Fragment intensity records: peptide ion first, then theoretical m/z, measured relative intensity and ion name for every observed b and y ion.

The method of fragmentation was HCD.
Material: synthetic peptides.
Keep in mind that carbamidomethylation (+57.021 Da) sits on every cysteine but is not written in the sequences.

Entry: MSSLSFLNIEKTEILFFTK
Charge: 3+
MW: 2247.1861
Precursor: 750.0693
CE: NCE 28
m/e;Abundance;assignment
147.113;9;y1
219.080;22;b2
248.160;8;y2
306.112;7;b3
395.229;8;y3
419.196;4;b4
542.297;9;y4
655.381;9;y5
741.914;22;y12++
768.465;9;y6
798.456;18;y13++
871.990;31;y14++
915.506;100;y15++
972.048;31;y16++
998.556;11;y8
1015.564;100;y17++
1059.080;98;y18++
1126.651;11;y9
1255.693;13;y10
1368.777;7;y11
1482.820;7;y12

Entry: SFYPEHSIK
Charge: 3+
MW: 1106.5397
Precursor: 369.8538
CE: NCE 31
m/e;Abundance;assignment
147.113;56;y1
235.108;18;b2
260.197;8;y2
347.229;27;y3
355.695;100;y6++
437.227;9;y7++
484.288;42;y4
613.330;35;y5
710.383;85;y6

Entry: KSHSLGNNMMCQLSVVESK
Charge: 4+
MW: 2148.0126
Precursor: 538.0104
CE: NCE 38
m/e;Abundance;assignment
147.113;24;y1
216.134;20;b2
234.145;92;y2
353.193;10;b3
362.690;9;b7++
363.187;43;y3
419.712;96;b8++
440.225;6;b4
462.256;67;y4
485.232;62;b9++
501.228;2;b13+++
550.752;16;b10++
553.309;4;b5
561.324;29;y5
610.331;2;b6
630.768;7;b11++
648.356;100;y6
694.797;2;b12++
724.374;14;b7
761.440;22;y7
838.417;36;b8
969.457;28;b9
1049.530;2;y9
1100.498;15;b10

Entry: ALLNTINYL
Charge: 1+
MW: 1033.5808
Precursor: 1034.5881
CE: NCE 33
m/e;Abundance;assignment
185.128;100;b2
295.165;28;y2
298.213;88;b3
409.208;13;y3
412.255;36;b4
513.303;87;b5
626.387;10;b6
740.430;9;b7
903.493;16;b8